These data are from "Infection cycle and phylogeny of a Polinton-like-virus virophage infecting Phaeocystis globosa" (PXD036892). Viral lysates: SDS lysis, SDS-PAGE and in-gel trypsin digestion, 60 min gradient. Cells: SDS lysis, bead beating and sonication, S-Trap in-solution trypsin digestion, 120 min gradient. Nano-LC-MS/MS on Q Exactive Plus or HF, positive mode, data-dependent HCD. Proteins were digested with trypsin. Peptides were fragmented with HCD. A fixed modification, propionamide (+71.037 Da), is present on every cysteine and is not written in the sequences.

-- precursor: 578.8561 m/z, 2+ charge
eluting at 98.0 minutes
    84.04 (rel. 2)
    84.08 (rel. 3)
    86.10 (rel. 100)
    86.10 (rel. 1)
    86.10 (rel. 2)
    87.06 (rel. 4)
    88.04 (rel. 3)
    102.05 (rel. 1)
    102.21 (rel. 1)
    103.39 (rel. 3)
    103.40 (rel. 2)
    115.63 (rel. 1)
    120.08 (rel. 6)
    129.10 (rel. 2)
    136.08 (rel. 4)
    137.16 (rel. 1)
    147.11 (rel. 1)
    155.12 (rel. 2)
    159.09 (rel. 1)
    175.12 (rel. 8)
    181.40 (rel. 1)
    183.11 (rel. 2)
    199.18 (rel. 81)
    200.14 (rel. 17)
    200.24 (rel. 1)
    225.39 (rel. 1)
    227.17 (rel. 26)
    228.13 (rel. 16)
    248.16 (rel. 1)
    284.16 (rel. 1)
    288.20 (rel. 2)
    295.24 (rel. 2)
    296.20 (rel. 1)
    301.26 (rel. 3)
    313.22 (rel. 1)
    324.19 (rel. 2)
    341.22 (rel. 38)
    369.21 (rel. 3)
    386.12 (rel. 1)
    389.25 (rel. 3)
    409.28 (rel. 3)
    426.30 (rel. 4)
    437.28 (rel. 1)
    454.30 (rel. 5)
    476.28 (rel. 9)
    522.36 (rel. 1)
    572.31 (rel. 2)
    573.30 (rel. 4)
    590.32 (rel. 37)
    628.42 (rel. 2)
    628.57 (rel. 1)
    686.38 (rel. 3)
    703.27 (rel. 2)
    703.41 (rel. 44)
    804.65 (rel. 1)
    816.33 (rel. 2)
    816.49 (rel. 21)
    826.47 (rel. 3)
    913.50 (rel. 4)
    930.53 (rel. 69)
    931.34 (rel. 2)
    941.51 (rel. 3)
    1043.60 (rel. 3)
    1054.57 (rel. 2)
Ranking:
1. LINLLNSTIR | 99%
Theoretical neutral mass: 1155.6976 Da
Precursor error: +0.1 ppm
Matched intensity: 86%
Bond coverage: 8 of 9
From protein: Small ribosomal subunit protein bS6c (rps6, A0A891ZPG7)
Location: 74-83
Precursor neutral mass: 1155.698 Da
Stretches of unproven order: none
Explained peaks: L/I immonium (86.10); N immonium (87.06); y1 (175.12); a2 (199.18); internal IN-CO (200.14); b2 (227.17); internal IN (228.13); y2 (288.20); a3 (313.22); b3-NH3 (324.19); b3 (341.22); y3 (389.25); a4 (426.30); b4-NH3 (437.28); b4 (454.30); y4 (476.28); y5-H2O (572.31); y5-NH3 (573.30); y5 (590.32); y6-NH3 (686.38); y6 (703.41); y7 (816.49); y8-NH3 (913.50); y8 (930.53)